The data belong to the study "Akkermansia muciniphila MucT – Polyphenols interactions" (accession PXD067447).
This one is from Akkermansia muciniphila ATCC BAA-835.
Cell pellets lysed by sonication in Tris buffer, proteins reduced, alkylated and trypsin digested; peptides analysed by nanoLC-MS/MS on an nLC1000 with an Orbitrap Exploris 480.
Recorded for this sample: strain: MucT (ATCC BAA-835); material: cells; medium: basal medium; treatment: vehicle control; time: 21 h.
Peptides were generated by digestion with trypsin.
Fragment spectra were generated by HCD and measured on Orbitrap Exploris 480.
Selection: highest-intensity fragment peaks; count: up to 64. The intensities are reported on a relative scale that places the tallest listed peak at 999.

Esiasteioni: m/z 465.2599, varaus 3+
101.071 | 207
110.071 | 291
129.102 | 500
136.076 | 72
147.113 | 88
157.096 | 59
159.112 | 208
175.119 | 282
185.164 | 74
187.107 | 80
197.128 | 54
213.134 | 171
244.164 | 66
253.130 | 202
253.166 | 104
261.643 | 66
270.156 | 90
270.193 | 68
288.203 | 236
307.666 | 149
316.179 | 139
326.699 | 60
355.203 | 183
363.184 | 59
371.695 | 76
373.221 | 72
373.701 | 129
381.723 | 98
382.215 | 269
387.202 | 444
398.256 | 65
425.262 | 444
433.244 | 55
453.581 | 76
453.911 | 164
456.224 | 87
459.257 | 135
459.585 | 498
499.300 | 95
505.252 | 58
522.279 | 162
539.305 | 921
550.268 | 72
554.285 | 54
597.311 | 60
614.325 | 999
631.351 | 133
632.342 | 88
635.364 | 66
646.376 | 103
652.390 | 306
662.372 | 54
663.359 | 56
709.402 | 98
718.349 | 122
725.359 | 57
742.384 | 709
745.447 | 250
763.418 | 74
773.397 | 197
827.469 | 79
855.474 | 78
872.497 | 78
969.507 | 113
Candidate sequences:
1. LRQTDQLNHLR	99%
PTMs: none; Precursor error: -0.5 ppm; Explained intensity: 62%; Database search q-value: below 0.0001; Species: Akkermansia muciniphila; Measured neutral mass: 1392.758 Da
Explained peaks:
101.071 | 207 immonium Q
110.071 | 291 immonium H
129.102 | 500 ?
136.076 | 72 ?
147.113 | 88 ?
157.096 | 59 ?
159.112 | 208 ?
175.119 | 282 y1
185.164 | 74 ?
187.107 | 80 ?
197.128 | 54 ?
213.134 | 171 y3 2+
244.164 | 66 ?
253.130 | 202 ?
253.166 | 104 b2-NH3
261.643 | 66 y4-NH3 2+
270.156 | 90 y4 2+
270.193 | 68 b2
288.203 | 236 y2
307.666 | 149 b5 2+
316.179 | 139 ?
326.699 | 60 y5 2+
355.203 | 183 ?
363.184 | 59 b6-NH3 2+
371.695 | 76 b6 2+
373.221 | 72 ?
373.701 | 129 ?
381.723 | 98 ?
382.215 | 269 y6-NH3 2+
387.202 | 444 ?
398.256 | 65 b3
425.262 | 444 y3
433.244 | 55 ?
453.581 | 76 ?
453.911 | 164 ?
456.224 | 87 ?
459.257 | 135 precursor-H2O 3+
459.585 | 498 precursor-NH3 3+
499.300 | 95 b4
505.252 | 58 ?
522.279 | 162 y4-NH3
539.305 | 921 y4
550.268 | 72 ?
554.285 | 54 y9-NH3 2+
597.311 | 60 ?
614.325 | 999 b5
631.351 | 133 ?
632.342 | 88 ?
635.364 | 66 y5-NH3
646.376 | 103 ?
652.390 | 306 y5
662.372 | 54 ?
663.359 | 56 ?
709.402 | 98 ?
718.349 | 122 ?
725.359 | 57 b6-NH3
742.384 | 709 b6
745.447 | 250 ?
763.418 | 74 y6-NH3
773.397 | 197 ?
827.469 | 79 a7
855.474 | 78 b7
872.497 | 78 ?
969.507 | 113 b8